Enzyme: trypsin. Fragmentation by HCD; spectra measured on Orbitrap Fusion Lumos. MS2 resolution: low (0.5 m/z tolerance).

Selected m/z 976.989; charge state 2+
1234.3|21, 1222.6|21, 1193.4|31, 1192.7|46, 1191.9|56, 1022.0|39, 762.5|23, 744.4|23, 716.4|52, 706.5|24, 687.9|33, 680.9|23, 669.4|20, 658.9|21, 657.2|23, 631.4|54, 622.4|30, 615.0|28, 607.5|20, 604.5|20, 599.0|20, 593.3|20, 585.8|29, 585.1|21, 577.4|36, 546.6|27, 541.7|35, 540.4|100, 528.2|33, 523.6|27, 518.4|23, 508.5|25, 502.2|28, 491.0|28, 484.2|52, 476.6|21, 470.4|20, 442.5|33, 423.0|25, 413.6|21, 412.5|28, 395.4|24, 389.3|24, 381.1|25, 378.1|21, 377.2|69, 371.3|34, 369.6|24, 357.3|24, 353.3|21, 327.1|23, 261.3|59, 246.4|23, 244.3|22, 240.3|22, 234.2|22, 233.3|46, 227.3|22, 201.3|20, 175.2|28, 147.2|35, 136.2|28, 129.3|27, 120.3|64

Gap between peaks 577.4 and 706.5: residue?
Spacing 129.1 -> glutamate (E), residue mass 129.0.

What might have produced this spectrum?
#1 LFDDGTLGISLDETVTEK	99%

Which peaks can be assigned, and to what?
F immonium 120.3
y1-H2O 129.3
y1 147.2
a2 233.3
b2 261.3
y3 377.2
y3 iso1 378.1
y4 476.6
b4 491.0
y5 577.4
b6-H2O 631.4
y6 706.5
b7-H2O 744.4
b7 762.5
y11 1191.9
y11 iso1 1192.7

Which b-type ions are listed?
b2, b4 and b7.